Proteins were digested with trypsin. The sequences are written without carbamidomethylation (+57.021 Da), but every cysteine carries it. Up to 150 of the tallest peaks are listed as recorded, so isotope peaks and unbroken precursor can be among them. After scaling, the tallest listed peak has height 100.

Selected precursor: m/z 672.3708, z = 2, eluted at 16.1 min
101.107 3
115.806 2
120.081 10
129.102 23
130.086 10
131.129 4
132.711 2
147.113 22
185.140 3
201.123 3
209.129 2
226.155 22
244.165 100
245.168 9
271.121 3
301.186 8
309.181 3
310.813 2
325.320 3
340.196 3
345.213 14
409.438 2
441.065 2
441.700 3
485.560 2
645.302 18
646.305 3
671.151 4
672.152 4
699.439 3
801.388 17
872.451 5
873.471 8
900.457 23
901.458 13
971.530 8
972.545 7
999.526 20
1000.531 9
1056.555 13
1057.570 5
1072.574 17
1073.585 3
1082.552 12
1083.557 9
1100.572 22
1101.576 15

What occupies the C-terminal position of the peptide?
Lysine, symbol K.

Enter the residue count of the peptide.
The peptide is 12 residues long.

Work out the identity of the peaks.
y1 +K = 147.11, y2 +P = 244.17, y3 +T = 345.21, y7 = 699.44, b5 = 645.30, b7 +VG = 801.39, b8 +V = 900.46, b9 +V = 999.53, b10 +T = 1100.57, y1-H2O = 129.10, y1-NH3 = 130.09, y2-H2O = 226.16, b2-NH3 = 271.12, b10-H2O = 1082.55, a8 = 872.45, a9 = 971.53, a10 = 1072.57, internal VT = 201.12, immonium K = 101.11, y2+i = 245.17, b5+i = 646.31, b8+i = 901.46, a9+i = 972.55, b9+i = 1000.53, a10+i = 1073.59, b10-H2O+i = 1083.56, b10+i = 1101.58

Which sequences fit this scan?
{"MRLEN(+0.98)VGVVTPK": "98%"}

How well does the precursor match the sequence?
That is an error of -0.6 ppm, since the calculated m/z is 672.3712.

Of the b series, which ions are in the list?
b5, b7, b8, b9 and b10.